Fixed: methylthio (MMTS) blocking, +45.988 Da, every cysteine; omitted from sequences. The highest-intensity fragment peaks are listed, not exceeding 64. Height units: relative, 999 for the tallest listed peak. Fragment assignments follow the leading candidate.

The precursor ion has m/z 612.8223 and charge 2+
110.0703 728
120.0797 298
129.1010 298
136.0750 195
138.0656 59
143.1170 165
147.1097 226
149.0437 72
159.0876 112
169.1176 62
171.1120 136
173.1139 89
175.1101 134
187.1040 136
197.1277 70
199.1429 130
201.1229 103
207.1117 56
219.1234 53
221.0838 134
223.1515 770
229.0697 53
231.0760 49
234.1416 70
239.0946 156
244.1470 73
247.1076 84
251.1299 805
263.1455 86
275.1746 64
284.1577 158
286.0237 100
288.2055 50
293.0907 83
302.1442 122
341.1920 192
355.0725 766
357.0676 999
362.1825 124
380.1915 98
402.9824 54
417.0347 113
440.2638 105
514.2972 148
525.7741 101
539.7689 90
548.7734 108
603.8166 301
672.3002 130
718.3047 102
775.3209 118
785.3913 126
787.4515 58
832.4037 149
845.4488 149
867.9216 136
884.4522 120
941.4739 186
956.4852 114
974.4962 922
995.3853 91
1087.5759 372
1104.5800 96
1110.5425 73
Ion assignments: y3 341.1920; y4 440.2638; y7 845.4488; y8 974.4962; y9 1087.5759; b3 380.1915; b5 672.3002; b6 785.3913; b7 884.4522; b8 941.4739; b9++ 539.7689; y1-H2O 129.1010; y8-H2O 956.4852; b3-H2O 362.1825; a2 223.1515; precursor-H2O++ 603.8166; imm. H 110.0703; imm. Y 136.0750
Interpretation: HIEYEIVGHK - 0.99
Monoisotopic mass: 1223.6299 Da
Precursor mass error: +0.1 ppm
Bond coverage: 8 of 9
Protein: SnoaL-like domain-containing protein (HPBE_LOCUS351, A0A183F2I9)
Specificity: one end was not made by the enzyme
Order taken from the database: Y4-E5

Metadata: The sample was sourced from Heligmosomoides polygyrus bakeri. Conditions of this sample: material: excretory-secretory products; time: L4 stage (6 days post infection). Proteins were cut into peptides with trypsin. Instrument: LTQ Orbitrap Elite.